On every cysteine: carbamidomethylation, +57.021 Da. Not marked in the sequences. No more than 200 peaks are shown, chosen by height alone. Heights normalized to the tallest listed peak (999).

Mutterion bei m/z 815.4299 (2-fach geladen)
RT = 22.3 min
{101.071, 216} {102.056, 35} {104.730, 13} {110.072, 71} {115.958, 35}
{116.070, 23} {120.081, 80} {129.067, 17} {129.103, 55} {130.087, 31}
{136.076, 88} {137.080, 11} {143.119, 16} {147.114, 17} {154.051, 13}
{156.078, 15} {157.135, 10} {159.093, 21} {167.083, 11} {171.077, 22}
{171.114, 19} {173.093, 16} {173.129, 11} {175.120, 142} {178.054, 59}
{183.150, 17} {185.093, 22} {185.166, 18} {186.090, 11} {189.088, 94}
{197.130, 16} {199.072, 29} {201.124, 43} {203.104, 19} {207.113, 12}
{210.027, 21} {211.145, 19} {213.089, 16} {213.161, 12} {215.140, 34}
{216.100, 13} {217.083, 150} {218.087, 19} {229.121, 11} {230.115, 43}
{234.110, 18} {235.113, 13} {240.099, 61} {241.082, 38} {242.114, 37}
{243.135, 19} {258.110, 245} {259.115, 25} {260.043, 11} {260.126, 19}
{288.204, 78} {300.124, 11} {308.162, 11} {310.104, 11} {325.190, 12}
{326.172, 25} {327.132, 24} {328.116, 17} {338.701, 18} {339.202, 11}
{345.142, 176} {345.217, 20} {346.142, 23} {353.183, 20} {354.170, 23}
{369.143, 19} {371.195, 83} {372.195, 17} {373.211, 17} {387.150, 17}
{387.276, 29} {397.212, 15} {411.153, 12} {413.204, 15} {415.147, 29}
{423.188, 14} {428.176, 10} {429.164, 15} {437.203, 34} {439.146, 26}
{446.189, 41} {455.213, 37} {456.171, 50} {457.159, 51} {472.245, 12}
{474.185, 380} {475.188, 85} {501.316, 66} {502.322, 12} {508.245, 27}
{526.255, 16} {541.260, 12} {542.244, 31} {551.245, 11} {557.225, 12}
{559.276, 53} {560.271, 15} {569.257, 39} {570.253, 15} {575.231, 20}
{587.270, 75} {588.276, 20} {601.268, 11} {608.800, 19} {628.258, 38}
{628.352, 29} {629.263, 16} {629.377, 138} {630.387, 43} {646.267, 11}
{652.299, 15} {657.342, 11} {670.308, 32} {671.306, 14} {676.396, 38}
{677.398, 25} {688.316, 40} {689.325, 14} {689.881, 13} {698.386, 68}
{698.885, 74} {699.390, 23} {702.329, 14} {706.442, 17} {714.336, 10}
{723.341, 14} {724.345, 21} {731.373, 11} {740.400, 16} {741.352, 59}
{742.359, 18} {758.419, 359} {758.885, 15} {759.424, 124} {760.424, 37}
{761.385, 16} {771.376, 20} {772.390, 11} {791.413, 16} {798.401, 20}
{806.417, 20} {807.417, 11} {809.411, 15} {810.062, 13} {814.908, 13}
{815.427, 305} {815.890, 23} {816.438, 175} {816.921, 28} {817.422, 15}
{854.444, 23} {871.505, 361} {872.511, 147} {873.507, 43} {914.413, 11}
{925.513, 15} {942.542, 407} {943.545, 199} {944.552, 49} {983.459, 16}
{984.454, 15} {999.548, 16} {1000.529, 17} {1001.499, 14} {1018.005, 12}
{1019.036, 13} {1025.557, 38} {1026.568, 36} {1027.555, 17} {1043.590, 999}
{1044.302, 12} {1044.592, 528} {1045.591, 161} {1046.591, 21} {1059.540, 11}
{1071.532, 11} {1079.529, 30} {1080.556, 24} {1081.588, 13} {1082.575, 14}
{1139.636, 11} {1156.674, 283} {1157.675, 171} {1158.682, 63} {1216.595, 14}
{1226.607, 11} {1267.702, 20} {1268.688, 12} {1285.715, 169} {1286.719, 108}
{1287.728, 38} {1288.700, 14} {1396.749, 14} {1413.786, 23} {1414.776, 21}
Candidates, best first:
1. SEQEITALEQNVIR (0.99)
Mods: none
Elemental formula: C68H116N20O26
Calculated monoisotopic mass: 1628.8370 Da
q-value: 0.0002
Precursor neutral mass: 1628.845 Da
Stretches of unproven order: S1-E2
Explained peaks:
* 101.071 = Imm-Q
* 102.056 = Imm-E
* 173.093 = internal TA
* 175.120 = y1
* 185.166 = internal VI-CO
* 189.088 = a2
* 197.130 = internal IT-H2O
* 199.072 = b2-H2O
* 213.161 = internal VI
* 215.140 = internal IT
* 217.083 = b2
* 218.087 = b2 iso1
* 230.115 = internal EQ-CO
* 240.099 = internal EQ-H2O
* 243.135 = internal EI
* 258.110 = internal EQ
* 259.115 = internal EQ iso1
* 288.204 = y2
* 327.132 = b3-H2O
* 328.116 = b3-NH3
* 345.142 = b3
* 346.142 = b3 iso1
* 353.183 = internal QEI-H2O
* 369.143 = internal EQE-H2O
* 371.195 = internal QEI
* 372.195 = internal QEI iso1
* 387.150 = internal EQE
* 387.276 = y3
* 446.189 = a4
* 456.171 = b4-H2O
* 457.159 = b4-NH3
* 472.245 = internal QEIT
* 474.185 = b4
* 475.188 = b4 iso1
* 501.316 = y4
* 502.322 = y4 iso1
* 559.276 = a5
* 569.257 = b5-H2O
* 587.270 = b5
* 588.276 = b5 iso1
* 629.377 = y5
* 670.308 = b6-H2O
* 671.306 = b6-H2O iso1
* 688.316 = b6
* 689.325 = b6 iso1
* 698.386 = y12-H2O 2+
* 698.885 = y12-NH3 2+
* 699.390 = y12-NH3 2+ iso1
* 741.352 = b7-H2O
* 742.359 = b7-H2O iso1
* 758.419 = y6
* 759.424 = y6 iso1
* 760.424 = y6 iso2
* 806.417 = precursor-H2O 2+
* 815.427 = precursor 2+
* 871.505 = y7
* 872.511 = y7 iso1
* 873.507 = y7 iso2
* 925.513 = y8-NH3
* 942.542 = y8
* 943.545 = y8 iso1
* 944.552 = y8 iso2
* 1043.590 = y9
* 1044.592 = y9 iso1
* 1045.591 = y9 iso2
* 1046.591 = y9 iso3
* 1156.674 = y10
* 1157.675 = y10 iso1
* 1158.682 = y10 iso2
* 1267.702 = y11-H2O
* 1268.688 = y11-NH3
* 1285.715 = y11
* 1286.719 = y11 iso1
* 1287.728 = y11 iso2
* 1396.749 = y12-NH3
* 1413.786 = y12

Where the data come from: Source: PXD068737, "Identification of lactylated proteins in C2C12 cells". In terms of species, the sample is from Mus musculus. Sample conditions: strain: C2C12; material: cells; treatment: lactate; dose: 50 mM; extract: anti-lactyl-lysine immunoprecipitation. Proteins were digested with trypsin. Which instrument and fragmentation? Orbitrap Exploris 480 and HCD.